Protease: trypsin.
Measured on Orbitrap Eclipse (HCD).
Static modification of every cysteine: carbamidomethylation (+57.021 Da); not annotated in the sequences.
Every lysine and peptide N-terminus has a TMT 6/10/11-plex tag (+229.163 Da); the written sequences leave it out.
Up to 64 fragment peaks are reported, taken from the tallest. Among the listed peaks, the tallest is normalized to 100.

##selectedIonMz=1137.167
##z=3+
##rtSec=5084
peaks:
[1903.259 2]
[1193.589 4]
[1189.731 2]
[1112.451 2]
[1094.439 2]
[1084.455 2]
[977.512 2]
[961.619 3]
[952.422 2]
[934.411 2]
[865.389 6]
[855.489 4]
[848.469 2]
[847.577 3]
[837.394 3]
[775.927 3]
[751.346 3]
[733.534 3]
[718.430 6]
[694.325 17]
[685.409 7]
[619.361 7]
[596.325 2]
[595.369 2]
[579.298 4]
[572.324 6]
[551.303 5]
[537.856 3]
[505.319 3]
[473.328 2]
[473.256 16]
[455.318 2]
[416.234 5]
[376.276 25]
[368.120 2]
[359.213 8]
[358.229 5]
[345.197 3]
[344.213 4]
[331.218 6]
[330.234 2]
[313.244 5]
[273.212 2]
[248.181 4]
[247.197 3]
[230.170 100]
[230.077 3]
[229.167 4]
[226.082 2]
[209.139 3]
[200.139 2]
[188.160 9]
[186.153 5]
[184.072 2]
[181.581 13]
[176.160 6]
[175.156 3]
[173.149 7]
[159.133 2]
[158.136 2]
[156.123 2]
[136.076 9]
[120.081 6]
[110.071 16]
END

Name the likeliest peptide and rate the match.
EGYDGNSCFS(ph)S(ph)NNIGNDDINNKK, 98%

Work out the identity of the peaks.
mz,ion
120.081,imm(F)
136.076,imm(Y)
230.170,tag ion
331.218,a1
359.213,b1
376.276,y1
416.234,b2
537.856,y5++
551.303,a3
579.298,b3
595.369,y6++
694.325,b4
733.534,y2
751.346,b5
837.394,a6
847.577,y3
865.389,b6
934.411,b7-H2O
952.422,b7
961.619,y4
1084.455,a8
1094.439,b8-H2O
1112.451,b8
1189.731,y6

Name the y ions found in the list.
y1, y2, y3, y4, y5 and y6.

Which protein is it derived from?
Sodium/hydrogen exchanger (PF3D7_1303500, Q8IET0), residues 1549 to 1571.